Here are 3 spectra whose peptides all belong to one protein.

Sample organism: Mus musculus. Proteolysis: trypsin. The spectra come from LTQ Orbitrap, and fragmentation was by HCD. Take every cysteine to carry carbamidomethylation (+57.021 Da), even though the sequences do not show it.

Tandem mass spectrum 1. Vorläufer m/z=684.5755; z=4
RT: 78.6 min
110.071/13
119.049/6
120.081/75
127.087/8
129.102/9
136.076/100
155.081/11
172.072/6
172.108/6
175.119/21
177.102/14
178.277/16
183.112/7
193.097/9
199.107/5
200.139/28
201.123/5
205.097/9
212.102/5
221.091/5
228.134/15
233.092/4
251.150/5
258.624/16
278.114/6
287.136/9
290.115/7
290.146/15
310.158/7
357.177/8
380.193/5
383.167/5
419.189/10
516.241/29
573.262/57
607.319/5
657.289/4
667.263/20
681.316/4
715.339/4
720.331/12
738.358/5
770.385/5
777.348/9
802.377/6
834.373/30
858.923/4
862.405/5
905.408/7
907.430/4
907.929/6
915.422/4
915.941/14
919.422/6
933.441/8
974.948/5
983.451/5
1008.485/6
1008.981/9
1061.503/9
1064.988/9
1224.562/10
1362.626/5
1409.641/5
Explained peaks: 110.071 is Imm-H, 120.081 is Imm-F, 127.087 is GP-CO internal, 136.076 is Imm-Y, 155.081 is GP internal, 175.119 is y1, 177.102 is GF-CO internal, 200.139 is a2, 205.097 is GF internal, 228.134 is b2, 251.150 is LH internal, 258.624 is y4++, 287.136 is y5++, 290.146 is y2, 357.177 is b3, 380.193 is ELH internal, 419.189 is y3, 516.241 is y4, 573.262 is y5, 607.319 is b5, 667.263 is y13-NH3++, 720.331 is y6, 770.385 is b6, 777.348 is y7, 834.373 is y8, 905.408 is y9, 907.430 is b15-NH3++, 907.929 is b15-NH3++ iso1, 915.941 is b15++, 919.422 is y17++, 974.948 is y18-NH3++, 983.451 is y18++, 1008.485 is b18++, 1008.981 is b18++ iso1, 1064.988 is y19++
Call: NLELHYQAFLRDSQDAGGFGPEDR 99%

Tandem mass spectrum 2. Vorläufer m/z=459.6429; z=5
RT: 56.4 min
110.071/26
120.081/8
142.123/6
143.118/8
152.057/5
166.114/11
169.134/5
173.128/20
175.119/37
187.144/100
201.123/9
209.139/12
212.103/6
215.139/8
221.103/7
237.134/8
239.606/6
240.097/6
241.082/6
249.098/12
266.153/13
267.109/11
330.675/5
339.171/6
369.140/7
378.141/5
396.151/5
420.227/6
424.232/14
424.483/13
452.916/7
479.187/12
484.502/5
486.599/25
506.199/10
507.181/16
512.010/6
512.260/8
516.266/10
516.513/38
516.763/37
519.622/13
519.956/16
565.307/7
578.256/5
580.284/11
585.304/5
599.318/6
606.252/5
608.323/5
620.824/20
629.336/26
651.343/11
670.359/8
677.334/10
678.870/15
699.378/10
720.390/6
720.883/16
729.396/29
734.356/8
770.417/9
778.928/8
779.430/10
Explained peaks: 110.071 is Imm-H, 166.114 is y2++, 173.128 is VT-CO internal, 175.119 is y1, 187.144 is a2, 201.123 is VT internal, 209.139 is HV-CO internal, 215.139 is b2, 237.134 is HV internal, 249.098 is EH-H2O internal, 266.153 is y4++, 267.109 is EH internal, 330.675 is y5++, 378.141 is EEH-H2O internal, 396.151 is EEH internal, 452.916 is y11+++, 486.599 is y12+++, 519.622 is y13+++, 519.956 is y13+++ iso1, 565.307 is y14+++, 585.304 is y9-NH3++, 608.323 is y15+++, 620.824 is y10-NH3++, 629.336 is y10++, 670.359 is y11-NH3++, 678.870 is y11++, 720.390 is y12-H2O++, 720.883 is y12-NH3++, 729.396 is y12++, 770.417 is y13-NH3++, 778.928 is y13++, 779.430 is y13++ iso1
Call: TLQEEHVTVAQLREEAERR 99%

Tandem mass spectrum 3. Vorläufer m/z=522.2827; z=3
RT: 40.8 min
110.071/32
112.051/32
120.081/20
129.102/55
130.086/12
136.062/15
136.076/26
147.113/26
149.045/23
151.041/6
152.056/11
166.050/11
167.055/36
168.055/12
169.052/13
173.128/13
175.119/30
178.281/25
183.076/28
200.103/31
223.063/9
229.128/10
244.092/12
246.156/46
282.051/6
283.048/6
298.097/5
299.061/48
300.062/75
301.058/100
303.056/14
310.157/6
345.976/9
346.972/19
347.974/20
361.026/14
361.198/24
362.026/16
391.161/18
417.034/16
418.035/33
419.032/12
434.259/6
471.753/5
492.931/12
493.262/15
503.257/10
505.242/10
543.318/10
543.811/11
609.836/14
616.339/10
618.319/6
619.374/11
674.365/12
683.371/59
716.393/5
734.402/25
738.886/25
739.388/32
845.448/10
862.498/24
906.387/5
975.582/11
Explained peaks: 120.081 is Imm-F, 129.102 is y1-H2O, 130.086 is y1-NH3, 147.113 is y1, 183.076 is b2-NH3, 200.103 is b2, 391.161 is QFD internal, 434.259 is y4, 543.318 is y10-H2O++, 543.811 is y10-NH3++, 609.836 is y11++, 619.374 is y6, 674.365 is y12-H2O++, 683.371 is y12++, 716.393 is y7-H2O, 734.402 is y7, 738.886 is y13-NH3++, 739.388 is y13-NH3++ iso1, 862.498 is y8, 975.582 is y9
Call: AQFDQLKDGKTSVK 99%

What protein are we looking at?
Plectin (Plec, Q9QXS1).